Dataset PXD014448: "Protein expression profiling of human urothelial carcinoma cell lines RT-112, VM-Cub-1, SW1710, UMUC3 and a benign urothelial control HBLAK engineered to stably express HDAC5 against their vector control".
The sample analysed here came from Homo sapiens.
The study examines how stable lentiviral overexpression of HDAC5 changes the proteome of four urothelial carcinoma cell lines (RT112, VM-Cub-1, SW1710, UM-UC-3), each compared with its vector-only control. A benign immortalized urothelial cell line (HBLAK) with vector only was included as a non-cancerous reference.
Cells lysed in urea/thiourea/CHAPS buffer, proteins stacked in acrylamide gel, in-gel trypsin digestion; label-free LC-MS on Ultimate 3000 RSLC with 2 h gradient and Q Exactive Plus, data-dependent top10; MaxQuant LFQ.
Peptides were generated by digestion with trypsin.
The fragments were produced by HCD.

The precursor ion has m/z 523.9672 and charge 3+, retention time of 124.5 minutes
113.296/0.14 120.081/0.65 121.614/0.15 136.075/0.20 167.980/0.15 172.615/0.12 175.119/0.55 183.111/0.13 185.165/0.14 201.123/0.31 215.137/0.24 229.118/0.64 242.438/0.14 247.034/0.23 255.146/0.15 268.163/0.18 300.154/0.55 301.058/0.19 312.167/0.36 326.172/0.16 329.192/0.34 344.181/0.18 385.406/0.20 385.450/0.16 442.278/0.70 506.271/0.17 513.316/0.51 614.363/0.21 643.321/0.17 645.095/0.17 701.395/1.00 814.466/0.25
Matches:
#1 LDALTELLSTALGPR (prob. 99%)
From protein: Intermediate conductance calcium-activated potassium channel protein 4 (KCNN4, O15554) | Position in protein: 403-417 | Taxon: Homo sapiens | Order not shown by the fragments: L1-D2, L4-E6, G13-P14
Explained peaks:
113.296/0.14(none) 120.081/0.65(none) 121.614/0.15(none) 136.075/0.20(none) 167.980/0.15(none) 172.615/0.12(none) 175.119/0.55(y1) 183.111/0.13(none) 185.165/0.14(none) 201.123/0.31(a2) 215.137/0.24(internal LT) 229.118/0.64(b2) 242.438/0.14(none) 247.034/0.23(none) 255.146/0.15(y2-NH3) 268.163/0.18(internal LGP) 300.154/0.55(b3) 301.058/0.19(none) 312.167/0.36(y3-NH3) 326.172/0.16(internal LTE-H2O) 329.192/0.34(y3) 344.181/0.18(internal LTE) 385.406/0.20(none) 385.450/0.16(none) 442.278/0.70(y4) 506.271/0.17(none) 513.316/0.51(y5) 614.363/0.21(y6) 643.321/0.17(b6) 645.095/0.17(none) 701.395/1.00(y7) 814.466/0.25(y8)